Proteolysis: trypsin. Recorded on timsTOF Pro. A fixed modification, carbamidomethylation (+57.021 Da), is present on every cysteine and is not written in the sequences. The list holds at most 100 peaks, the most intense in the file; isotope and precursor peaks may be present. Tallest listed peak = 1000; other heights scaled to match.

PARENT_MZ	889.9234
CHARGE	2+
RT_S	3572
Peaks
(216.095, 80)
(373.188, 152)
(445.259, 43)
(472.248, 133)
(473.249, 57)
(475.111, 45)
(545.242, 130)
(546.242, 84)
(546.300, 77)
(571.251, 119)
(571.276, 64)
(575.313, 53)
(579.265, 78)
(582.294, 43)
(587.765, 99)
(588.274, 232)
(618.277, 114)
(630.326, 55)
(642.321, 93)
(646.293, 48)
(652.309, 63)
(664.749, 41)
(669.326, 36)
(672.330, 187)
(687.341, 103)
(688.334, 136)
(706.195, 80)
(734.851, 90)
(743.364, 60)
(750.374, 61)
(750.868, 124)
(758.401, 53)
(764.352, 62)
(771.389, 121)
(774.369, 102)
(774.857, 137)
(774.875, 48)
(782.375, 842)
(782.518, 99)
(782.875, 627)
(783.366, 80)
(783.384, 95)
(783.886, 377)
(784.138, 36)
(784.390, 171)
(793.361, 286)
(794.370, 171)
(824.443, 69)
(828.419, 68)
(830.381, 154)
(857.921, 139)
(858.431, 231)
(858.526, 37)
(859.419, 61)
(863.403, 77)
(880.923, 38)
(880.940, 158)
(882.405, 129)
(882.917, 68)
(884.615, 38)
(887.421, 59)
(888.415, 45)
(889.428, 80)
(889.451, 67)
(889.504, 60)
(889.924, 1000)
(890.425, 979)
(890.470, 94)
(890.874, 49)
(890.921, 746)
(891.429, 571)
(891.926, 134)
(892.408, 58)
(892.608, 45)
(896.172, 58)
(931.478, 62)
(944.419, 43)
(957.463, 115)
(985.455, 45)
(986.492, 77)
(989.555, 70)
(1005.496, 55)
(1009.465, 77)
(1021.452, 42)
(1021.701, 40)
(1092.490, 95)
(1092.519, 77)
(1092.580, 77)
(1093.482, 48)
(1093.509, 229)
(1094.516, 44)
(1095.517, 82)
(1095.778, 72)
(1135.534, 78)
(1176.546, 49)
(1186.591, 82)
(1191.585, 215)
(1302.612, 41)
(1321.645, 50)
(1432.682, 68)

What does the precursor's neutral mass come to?
1777.832 Da = 2 × (m/z − 1.00728).

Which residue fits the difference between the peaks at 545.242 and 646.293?
The gap is 101.051, which matches threonine (T), residue mass 101.048.

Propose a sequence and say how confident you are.
SQPFQVAEVFTGHM[Oxidation]GK
Probability correct: 99%

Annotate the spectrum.
y5 (545.242); y6 (646.293); y7 (793.361); y9 (1021.452); y10 (1092.519); y11 (1191.585); y14^2+ (782.375); b2 (216.095); b5 (588.274); b6 (687.341); b8 (887.421); b9 (986.492); y6-CH4SO (582.294); y12-NH3 (1302.612); b5-NH3 (571.251); b6-H2O (669.326); precursor-CH4SO^2+ (857.921); precursor-H2O^2+ (880.923); precursor^2+ (889.924); PFQVAE internal (672.330); y5 isotope (546.242); y14^2+ isotope (782.875); y14^2+ 2nd isotope (783.384); y7 isotope (794.370); precursor^2+ isotope (890.425); precursor^2+ 2nd isotope (890.921); precursor^2+ 3rd isotope (891.429)

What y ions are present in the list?
y5, y6, y7, y9, y10, y11 and y14.

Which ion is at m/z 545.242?
mz=545.242; ion=y5; description=the last 5 residues (GHMGK), charge 1+

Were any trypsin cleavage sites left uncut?
No missed cleavages.

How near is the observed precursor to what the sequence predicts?
The error is -7.6 ppm relative to the theoretical m/z of 889.9302.